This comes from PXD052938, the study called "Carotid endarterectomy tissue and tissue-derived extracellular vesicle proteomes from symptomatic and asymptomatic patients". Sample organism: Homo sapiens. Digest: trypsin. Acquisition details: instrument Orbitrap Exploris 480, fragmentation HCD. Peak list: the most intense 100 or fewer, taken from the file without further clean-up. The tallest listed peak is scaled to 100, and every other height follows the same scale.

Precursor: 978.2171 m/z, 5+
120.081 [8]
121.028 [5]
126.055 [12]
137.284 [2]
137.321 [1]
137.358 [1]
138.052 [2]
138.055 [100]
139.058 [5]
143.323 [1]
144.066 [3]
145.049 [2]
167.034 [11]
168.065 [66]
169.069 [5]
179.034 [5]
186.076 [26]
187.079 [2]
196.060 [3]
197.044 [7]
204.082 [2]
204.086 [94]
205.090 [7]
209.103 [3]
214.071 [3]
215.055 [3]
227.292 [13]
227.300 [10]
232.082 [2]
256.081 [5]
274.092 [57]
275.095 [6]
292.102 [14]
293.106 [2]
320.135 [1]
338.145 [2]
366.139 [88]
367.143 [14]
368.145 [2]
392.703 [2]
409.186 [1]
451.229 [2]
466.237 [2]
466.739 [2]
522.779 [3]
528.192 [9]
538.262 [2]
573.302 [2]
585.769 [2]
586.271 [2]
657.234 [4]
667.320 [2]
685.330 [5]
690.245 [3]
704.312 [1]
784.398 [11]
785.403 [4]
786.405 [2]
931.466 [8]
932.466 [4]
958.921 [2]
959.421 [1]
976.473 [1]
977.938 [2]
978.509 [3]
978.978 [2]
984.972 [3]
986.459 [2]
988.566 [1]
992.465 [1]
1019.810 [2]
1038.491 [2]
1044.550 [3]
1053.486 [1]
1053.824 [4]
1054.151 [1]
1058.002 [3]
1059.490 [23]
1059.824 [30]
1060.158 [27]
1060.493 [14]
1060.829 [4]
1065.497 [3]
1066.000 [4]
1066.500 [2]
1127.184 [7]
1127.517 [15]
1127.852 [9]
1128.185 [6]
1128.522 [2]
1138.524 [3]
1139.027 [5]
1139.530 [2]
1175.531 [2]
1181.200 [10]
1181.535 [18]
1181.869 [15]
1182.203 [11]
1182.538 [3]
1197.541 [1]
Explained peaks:
120.08 → Imm-F
138.06 → ox HexNAc fragment
139.06 → ox HexNAc fragment isotope
144.07 → ox HexNAc fragment
168.07 → ox HexNAc-2H2O
169.07 → ox HexNAc-2H2O isotope
186.08 → ox HexNAc-H2O
187.08 → ox HexNAc-H2O isotope
204.09 → ox HexNAc
205.09 → ox HexNAc isotope
209.10 → b2
274.09 → ox NeuAc-H2O
275.10 → ox NeuAc-H2O isotope
292.10 → ox NeuAc
293.11 → ox NeuAc isotope
320.14 → b3-H2O
338.15 → b3
366.14 → ox HexHexNAc
367.14 → ox HexHexNAc isotope
368.15 → ox HexHexNAc 2nd isotope
392.70 → b7^2+
409.19 → y3
451.23 → b4
466.24 → b8^2+
522.78 → b9^2+
528.19 → ox Hex2HexNAc
538.26 → b5
573.30 → b10^2+
585.77 → y10^2+
586.27 → y10^2+ isotope
657.23 → ox HexHexNAcNeuAc
667.32 → b6-H2O
685.33 → b6
704.31 → y6
784.40 → b7
785.40 → b7 isotope
786.41 → b7 2nd isotope
931.47 → b8
932.47 → b8 isotope
1044.55 → b9
1059.49 → Y1^3+
1059.82 → Y1^3+ isotope
1060.16 → Y1^3+ 2nd isotope
1060.49 → Y1^3+ 3rd isotope
1065.50 → y9-H2O
1066.50 → y9-H2O isotope
1127.18 → Y2^3+
1127.52 → Y2^3+ isotope
1127.85 → Y2^3+ 2nd isotope
1128.19 → Y2^3+ 3rd isotope
1181.20 → Y3^3+
1181.54 → Y3^3+ isotope
1181.87 → Y3^3+ 2nd isotope
1182.20 → Y3^3+ 3rd isotope
Peptide: HAELSFVFLTDGVTGN(HexNAc4Hex5NeuAc1)DSLHESAHSM(ox)R
Confidence: fairly high, 90%
Modifications: an N-glycan of composition HexNAc4Hex5NeuAc1 on N16 and oxidation on M26
Chemical formula: C200H312N42O97S
Theoretical neutral mass: 4886.0493 Da
Error: -0.0 ppm
Share of listed intensity explained: 83%
Cleavages seen: 12 of 26
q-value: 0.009